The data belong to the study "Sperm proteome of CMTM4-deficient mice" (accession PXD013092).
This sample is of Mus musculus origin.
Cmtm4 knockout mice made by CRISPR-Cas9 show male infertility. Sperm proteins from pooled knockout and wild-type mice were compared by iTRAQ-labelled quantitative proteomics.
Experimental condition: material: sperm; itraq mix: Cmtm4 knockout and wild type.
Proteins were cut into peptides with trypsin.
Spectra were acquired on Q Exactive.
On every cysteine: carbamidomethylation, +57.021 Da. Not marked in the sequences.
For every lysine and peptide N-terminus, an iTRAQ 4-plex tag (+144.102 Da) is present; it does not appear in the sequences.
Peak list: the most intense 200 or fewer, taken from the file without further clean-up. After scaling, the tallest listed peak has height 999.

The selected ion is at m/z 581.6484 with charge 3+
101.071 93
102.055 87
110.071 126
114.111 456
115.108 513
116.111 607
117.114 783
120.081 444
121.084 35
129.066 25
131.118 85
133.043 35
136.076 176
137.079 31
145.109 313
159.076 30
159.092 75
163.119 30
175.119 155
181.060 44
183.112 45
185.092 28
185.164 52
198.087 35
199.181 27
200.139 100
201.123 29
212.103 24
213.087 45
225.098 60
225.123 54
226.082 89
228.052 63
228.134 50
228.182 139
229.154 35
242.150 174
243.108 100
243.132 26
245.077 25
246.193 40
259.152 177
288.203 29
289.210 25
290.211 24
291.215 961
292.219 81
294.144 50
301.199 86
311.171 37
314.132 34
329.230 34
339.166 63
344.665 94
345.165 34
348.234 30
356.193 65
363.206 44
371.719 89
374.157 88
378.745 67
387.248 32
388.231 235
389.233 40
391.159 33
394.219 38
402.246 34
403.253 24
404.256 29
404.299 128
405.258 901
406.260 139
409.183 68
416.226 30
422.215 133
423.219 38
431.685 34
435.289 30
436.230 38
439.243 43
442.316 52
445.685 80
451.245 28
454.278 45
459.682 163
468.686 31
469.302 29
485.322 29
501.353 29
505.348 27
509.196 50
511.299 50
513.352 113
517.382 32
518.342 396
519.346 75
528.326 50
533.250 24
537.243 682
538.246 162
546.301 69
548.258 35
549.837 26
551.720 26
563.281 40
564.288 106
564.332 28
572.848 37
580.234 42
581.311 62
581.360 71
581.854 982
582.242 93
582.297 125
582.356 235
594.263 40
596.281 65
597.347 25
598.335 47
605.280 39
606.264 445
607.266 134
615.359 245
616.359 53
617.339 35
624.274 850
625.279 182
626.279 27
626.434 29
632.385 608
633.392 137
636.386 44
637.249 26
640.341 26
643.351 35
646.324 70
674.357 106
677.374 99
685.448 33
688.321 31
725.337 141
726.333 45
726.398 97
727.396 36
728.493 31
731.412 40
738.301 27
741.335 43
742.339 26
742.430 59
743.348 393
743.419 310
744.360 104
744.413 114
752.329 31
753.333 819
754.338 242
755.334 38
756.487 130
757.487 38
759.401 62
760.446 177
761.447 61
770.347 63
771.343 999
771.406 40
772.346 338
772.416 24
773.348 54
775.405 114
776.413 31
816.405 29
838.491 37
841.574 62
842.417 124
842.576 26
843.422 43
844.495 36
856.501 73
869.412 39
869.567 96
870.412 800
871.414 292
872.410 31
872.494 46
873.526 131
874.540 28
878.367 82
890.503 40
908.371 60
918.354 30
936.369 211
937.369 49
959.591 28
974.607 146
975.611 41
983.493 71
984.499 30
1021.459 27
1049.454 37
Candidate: NYN[Deamidated]SFVLQNLNK
Assignment confidence: firm
Other possibilities: none close
Theoretical neutral mass: 1741.9243 Da; Precursor mass error: -0.5 ppm; Share of listed intensity explained: 64%; Protein: Calicin (Ccin, Q8CDE2); Position in protein: 9-20; Precursor neutral mass: 1741.923 Da
Fragment assignments: {"101.071": "Imm-Q", "114.111": "reporter", "115.108": "reporter", "116.111": "reporter", "117.114": "reporter", "120.081": "Imm-F", "121.084": "Imm-F+i", "136.076": "Imm-Y", "137.079": "Imm-Y+i", "145.109": "intact tag", "200.139": "int. NL-CO", "228.134": "int. NL", "242.150": "int. LQ", "243.108": "int. QN", "259.152": "b1", "291.215": "y1", "292.219": "y1+i", "356.193": "int. LQN", "387.248": "y2-H2O", "388.231": "y2-NH3", "389.233": "y2-NH3+i", "394.219": "a2", "405.258": "y2", "406.260": "y2+i", "422.215": "b2", "423.219": "b2+i", "518.342": "y3", "519.346": "y3+i", "537.243": "b3", "538.246": "b3+i", "596.281": "a4", "606.264": "b4-H2O", "607.266": "b4-H2O+i", "615.359": "y4-NH3", "616.359": "y4-NH3+i", "624.274": "b4", "625.279": "b4+i", "626.279": "b4+2i", "632.385": "y4", "633.392": "y4+i", "743.348": "a5", "743.419": "y5-NH3", "753.333": "b5-H2O", "754.338": "b5-H2O+i", "760.446": "y5", "761.447": "y5+i", "771.343": "b5", "772.346": "b5+i", "773.348": "b5+2i", "842.417": "a6", "843.422": "a6+i", "856.501": "y6-NH3", "870.412": "b6", "871.414": "b6+i", "872.410": "b6+2i", "873.526": "y6", "983.493": "b7", "984.499": "b7+i"}